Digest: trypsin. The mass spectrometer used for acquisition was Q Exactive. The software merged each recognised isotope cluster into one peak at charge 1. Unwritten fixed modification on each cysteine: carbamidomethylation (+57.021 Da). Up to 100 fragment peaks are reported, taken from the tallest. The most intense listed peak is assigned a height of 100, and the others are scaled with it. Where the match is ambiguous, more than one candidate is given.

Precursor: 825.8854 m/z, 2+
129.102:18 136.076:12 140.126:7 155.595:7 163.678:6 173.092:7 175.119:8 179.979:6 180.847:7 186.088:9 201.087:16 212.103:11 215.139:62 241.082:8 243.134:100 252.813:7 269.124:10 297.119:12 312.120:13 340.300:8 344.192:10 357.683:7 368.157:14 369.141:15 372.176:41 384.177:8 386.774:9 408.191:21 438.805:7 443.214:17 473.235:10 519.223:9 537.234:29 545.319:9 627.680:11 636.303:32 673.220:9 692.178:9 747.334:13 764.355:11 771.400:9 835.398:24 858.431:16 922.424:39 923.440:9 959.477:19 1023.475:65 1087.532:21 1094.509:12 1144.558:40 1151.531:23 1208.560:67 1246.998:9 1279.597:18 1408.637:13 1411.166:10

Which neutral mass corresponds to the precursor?
It is 1649.756 Da, since (m/z − 1.00728) × 2 gives that value.

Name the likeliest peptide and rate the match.
LEEAGGATSAQVEM[+15.9949]NK - firm

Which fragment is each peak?
  129.102 y1-H2O
  173.092 internal AT
  186.088 internal AGG
  201.087 internal EA
  215.139 a2
  243.134 b2
  344.192 y3-CH4SO
  372.176 b3
  408.191 y3
  443.214 b4
  473.235 y4-CH4SO
  519.223 y4-H2O
  537.234 y4
  636.303 y5
  747.334 y6-NH3
  764.355 y6
  771.400 y7-CH4SO
  835.398 y7
  858.431 y8-CH4SO
  922.424 y8
  959.477 y9-CH4SO
  1023.475 y9
  1087.532 y11-CH4SO
  1094.509 y10
  1144.558 y12-CH4SO
  1151.531 y11
  1208.560 y12
  1279.597 y13
  1408.637 y14

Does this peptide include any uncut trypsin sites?
The peptide contains none.

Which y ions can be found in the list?
y3, y4, y5, y6, y7, y8, y9, y10, y11, y12, y13 and y14.

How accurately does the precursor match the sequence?
Theory gives m/z 825.8856; the error is then -0.3 ppm.

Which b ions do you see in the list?
b2, b3 and b4.